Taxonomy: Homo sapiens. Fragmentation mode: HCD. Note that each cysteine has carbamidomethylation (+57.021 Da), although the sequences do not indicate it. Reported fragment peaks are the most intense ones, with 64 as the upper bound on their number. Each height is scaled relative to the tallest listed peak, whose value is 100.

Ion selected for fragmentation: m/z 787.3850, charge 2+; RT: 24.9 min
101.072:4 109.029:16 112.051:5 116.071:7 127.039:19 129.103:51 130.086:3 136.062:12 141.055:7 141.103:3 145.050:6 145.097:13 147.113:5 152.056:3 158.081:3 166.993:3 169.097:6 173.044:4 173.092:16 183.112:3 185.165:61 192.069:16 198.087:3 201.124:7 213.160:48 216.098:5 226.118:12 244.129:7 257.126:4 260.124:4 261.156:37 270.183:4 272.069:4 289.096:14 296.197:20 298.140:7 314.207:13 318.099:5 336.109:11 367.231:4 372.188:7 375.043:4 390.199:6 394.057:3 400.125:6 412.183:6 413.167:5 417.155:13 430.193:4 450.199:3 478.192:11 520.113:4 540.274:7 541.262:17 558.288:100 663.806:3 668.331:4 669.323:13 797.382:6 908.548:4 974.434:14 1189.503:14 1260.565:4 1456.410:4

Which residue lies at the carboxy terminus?
The residue is lysine (K).

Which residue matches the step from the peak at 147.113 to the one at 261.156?
They sit 114.043 apart, and that matches asparagine (N) (residue mass 114.043).

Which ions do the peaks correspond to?
y1 +K	147.113
y2 +N	261.156
y3 +E	390.199
y5 +PA	558.288
y8 +CQQ	974.434
y11 +ASQ	1260.565
b2 +LV	213.160
b3 +T	314.207
y1-H2O	129.103
y1-NH3	130.086
y2-NH3	244.129
y3-H2O	372.188
y5-H2O	540.274
y5-NH3	541.262
y6-H2O	668.331
y6-NH3	669.323
y7-NH3	797.382
b3-H2O	296.197
b4-H2O	367.231
a2	185.165
int PA-CO	141.103
int TA-CO	145.097
int PA	169.097
int TA	173.092
int VT-H2O	183.112
int SQ-H2O	198.087
int VT	201.124
int SQ	216.098
int QP	226.118
int QQ	257.126
int TAS	260.124
int QC	289.096
int PAE	298.140
int PAEN	412.183
int QCQ	417.155
immonium Q	101.072

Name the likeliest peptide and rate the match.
{"LVTASQCQQPAENK": 0.99}

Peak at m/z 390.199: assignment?
mz=390.199; ion=y3; description=the last 3 residues (ENK), charge 1+

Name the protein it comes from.
Adenylyl cyclase-associated protein 1 (CAP1, Q01518), residues 87 to 100.

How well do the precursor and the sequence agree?
Against the calculated m/z of 787.3856, the error is -0.7 ppm.

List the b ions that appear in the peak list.
b2 and b3.